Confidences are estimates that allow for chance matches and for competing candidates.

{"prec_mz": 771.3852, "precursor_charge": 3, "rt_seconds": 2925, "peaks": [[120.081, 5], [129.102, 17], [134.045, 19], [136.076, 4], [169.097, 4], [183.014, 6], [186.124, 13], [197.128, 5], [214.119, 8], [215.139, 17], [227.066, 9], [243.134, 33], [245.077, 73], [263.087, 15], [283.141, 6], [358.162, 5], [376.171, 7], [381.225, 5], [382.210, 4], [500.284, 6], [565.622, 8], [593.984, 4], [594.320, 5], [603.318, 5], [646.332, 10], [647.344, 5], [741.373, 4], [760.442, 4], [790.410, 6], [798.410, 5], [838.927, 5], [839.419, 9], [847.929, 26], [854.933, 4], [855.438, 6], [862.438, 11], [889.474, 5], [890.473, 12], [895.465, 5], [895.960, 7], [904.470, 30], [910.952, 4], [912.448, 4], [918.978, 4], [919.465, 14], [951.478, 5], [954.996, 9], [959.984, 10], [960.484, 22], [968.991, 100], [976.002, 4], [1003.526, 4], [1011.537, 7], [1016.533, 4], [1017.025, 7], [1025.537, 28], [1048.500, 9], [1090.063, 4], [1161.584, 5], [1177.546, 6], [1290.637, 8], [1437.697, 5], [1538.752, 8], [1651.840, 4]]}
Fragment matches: {"134.045": "y_1+ +D", "263.087": "y_2+ +E", "376.171": "y_3+ +L", "214.119": "b_2+ +VN", "500.284": "b_5+ +GKT", "647.344": "b_6+ +F", "760.442": "b_7+ +L", "889.474": "b_8+ +E", "790.410": "b_13++", "847.929": "b_14++ +D", "904.470": "b_15++ +L", "968.991": "b_16++ +E", "1025.537": "b_17++ +L", "1090.063": "b_18++ +E", "245.077": "y_2-H2O+", "358.162": "y_3-H2O+", "381.225": "b_4-H2O+", "382.210": "b_4-NH3+", "838.927": "b_14-H2O++", "839.419": "b_14-NH3++", "895.465": "b_15-H2O++", "895.960": "b_15-NH3++", "959.984": "b_16-H2O++", "960.484": "b_16-NH3++", "1016.533": "b_17-H2O++", "1017.025": "b_17-NH3++", "186.124": "a_2+", "215.139": "int LE-CO", "243.134": "int LE", "120.081": "F immonium", "136.076": "Y immonium"}
Likeliest peptide: VNGKTFLEKRYNEDLELED - very strong, 99%
Mods: none | Monoisotopic mass: 2311.1332 Da | Backbone bonds with an ion: 11 of 18 | Protein match: Proteasome subunit alpha type-2 (PSMA2, P25787) | Location: 168-186 | Species: Homo sapiens | Stretches of unproven order: V1-N2, G3-T5, K9-E13

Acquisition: Species listed for the study: Escherichia coli and Homo sapiens. Conditions of this sample: strain: A549; material: cells. Prep note: protease digestion skipped. Peptides were fragmented with HCD and the spectra were recorded on Orbitrap Exploris 480.